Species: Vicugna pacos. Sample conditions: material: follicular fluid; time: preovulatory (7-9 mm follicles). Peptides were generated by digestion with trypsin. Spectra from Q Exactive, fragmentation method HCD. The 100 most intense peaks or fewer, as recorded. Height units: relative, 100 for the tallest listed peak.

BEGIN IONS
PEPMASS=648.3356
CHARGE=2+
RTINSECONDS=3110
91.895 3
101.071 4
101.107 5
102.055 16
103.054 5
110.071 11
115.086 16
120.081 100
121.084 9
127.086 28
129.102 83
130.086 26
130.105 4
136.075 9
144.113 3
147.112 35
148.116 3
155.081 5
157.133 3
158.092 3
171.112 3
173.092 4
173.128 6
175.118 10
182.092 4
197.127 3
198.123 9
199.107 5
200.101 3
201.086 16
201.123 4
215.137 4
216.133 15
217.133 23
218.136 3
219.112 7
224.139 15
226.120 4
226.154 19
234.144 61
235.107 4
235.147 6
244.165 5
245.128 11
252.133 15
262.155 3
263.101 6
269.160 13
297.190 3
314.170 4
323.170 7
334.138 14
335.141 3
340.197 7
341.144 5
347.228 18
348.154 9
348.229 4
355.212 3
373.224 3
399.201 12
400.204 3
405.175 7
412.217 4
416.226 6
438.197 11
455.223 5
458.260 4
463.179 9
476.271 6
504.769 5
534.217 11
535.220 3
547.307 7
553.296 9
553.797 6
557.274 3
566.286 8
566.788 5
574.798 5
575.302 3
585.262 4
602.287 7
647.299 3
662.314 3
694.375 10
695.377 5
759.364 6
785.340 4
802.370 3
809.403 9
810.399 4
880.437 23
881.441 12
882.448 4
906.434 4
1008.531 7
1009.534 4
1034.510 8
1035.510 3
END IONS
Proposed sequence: [Carbamyl]-FPKADFAEISK
Assignment confidence: leaning
Other candidates: FPK[Carbamyl]ADFAEISK - doubtful
Same sequence; the site is what is uncertain.
Assigned peaks under the best match: {"101.107": "Imm-K", "102.055": "Imm-E", "120.081": "Imm-F", "121.084": "Imm-F M+1", "129.102": "y1-H2O", "130.086": "y1-NH3", "130.105": "y1-H2O M+1", "147.112": "y1", "148.116": "y1 M+1", "216.133": "y2-H2O", "234.144": "y2", "235.147": "y2 M+1", "297.190": "internal PKA", "314.170": "internal AEI", "334.138": "internal ADF", "335.141": "internal ADF M+1", "347.228": "y3", "348.154": "internal FAE", "348.229": "y3 M+1", "399.201": "b3-NH3", "400.204": "b3-NH3 M+1", "405.175": "internal ADFA", "412.217": "internal PKAD", "416.226": "b3", "458.260": "y4-H2O", "463.179": "internal DFAE", "476.271": "y4", "504.769": "y9^2+", "547.307": "y5", "553.296": "y10^2+", "553.797": "y10^2+ M+1", "585.262": "b5-NH3", "602.287": "b5", "694.375": "y6", "695.377": "y6 M+1", "809.403": "y7", "810.399": "y7 M+1", "880.437": "y8", "881.441": "y8 M+1", "882.448": "y8 M+2", "1008.531": "y9", "1009.534": "y9 M+1"}